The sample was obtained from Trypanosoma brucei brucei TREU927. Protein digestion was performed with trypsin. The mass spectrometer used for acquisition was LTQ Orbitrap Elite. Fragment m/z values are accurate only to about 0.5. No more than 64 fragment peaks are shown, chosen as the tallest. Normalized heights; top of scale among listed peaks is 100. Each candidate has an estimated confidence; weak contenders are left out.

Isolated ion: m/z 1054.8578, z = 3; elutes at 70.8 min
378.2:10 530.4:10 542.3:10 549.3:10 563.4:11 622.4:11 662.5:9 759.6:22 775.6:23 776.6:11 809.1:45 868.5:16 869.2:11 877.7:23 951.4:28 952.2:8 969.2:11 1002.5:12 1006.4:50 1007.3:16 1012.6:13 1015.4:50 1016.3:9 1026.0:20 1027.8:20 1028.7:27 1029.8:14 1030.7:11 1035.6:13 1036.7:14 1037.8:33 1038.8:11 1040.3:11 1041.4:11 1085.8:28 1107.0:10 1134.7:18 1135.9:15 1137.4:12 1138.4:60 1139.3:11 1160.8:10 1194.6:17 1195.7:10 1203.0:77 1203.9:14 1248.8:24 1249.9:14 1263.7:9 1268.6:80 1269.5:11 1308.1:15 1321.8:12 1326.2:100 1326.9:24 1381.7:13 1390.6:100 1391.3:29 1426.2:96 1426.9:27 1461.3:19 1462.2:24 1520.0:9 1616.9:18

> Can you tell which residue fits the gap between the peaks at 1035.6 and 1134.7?
Delta = 99.1; match: valine (V) (residue mass 99.1).

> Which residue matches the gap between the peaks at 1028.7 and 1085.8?
Measured gap 57.1 versus residue mass 57.0: a match to glycine (G).

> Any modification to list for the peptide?
No, there is none to report.

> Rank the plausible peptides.
AGLAAEDMEFVQFHPTGIYGPGVLITEGSR - 99%

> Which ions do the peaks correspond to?
549.3 is y5, 662.5 is y6, 775.6 is y7, 1028.7 is y10, 1085.8 is y11, 1248.8 is y12, 1520.0 is y15, 1616.9 is y16, 809.1 is y16++, 877.7 is y17++, 951.4 is y18++, 1015.4 is y19++, 1138.4 is y21++, 1203.0 is y22++, 1268.6 is y23++, 1390.6 is y25++, 1426.2 is y26++, 1461.3 is y27++, 1012.6 is y28+++, 1035.6 is b10, 1134.7 is b11, 1308.1 is b25++, 1006.4 is y19-H2O++ or y28-H2O+++, 776.6 is y7 M+1, 1029.8 is y10 M+1, 1135.9 is b11 M+1, 1249.9 is y12 M+1

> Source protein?
Succinate dehydrogenase [ubiquinone] flavoprotein subunit, mitochondrial (Tb08.30K1.380, Q57TV5), residues 244 to 273.

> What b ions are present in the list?
b10, b11 and b25.